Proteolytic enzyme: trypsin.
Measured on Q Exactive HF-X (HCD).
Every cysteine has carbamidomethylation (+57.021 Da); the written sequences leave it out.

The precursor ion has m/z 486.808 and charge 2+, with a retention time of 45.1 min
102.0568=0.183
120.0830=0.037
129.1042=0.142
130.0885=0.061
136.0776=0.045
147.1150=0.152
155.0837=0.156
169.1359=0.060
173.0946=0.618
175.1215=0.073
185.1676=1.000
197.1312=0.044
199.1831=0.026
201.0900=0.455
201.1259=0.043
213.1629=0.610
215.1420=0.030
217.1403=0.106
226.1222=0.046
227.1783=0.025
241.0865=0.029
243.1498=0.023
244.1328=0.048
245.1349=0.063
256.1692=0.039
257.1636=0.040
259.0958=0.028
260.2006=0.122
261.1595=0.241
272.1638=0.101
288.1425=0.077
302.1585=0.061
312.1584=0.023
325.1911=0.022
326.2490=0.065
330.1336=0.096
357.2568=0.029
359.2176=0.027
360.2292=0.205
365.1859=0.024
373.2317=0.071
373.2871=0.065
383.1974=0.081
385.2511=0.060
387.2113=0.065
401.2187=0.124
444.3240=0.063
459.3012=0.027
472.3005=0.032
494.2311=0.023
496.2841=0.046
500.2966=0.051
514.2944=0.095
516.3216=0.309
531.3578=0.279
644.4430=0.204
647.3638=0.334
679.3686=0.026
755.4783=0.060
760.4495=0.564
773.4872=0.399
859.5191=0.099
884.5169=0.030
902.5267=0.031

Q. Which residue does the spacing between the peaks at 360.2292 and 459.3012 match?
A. The residue matching the gap of 99.0720 is valine (V), residue mass 99.0684.

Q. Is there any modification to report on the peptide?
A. None to report.

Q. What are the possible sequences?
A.
#1 IVIMGVVNK, probability 99%

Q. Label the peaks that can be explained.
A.
y1 147.1150
y2 261.1595
y3 360.2292
y4 459.3012
y5 516.3216
y6 647.3638
y7 760.4495
y8 859.5191
b2 213.1629
b3 326.2490
y1-H2O 129.1042
y1-NH3 130.0885
y2-H2O 243.1498
y2-NH3 244.1328
a2 185.1676
internal IM-CO 217.1403
internal IM 245.1349
internal GVV 256.1692
internal MGV 288.1425
internal IMG 302.1585
internal MGVV 387.2113
Looks chimeric with: AEEISALIK (2+, m/z 487.29): b2 201.0900, y2 260.2006, b3 330.1336, y3 373.2871, y4 444.3240, y5 531.3578, y6 644.4430, y7 773.4872, y8 902.5267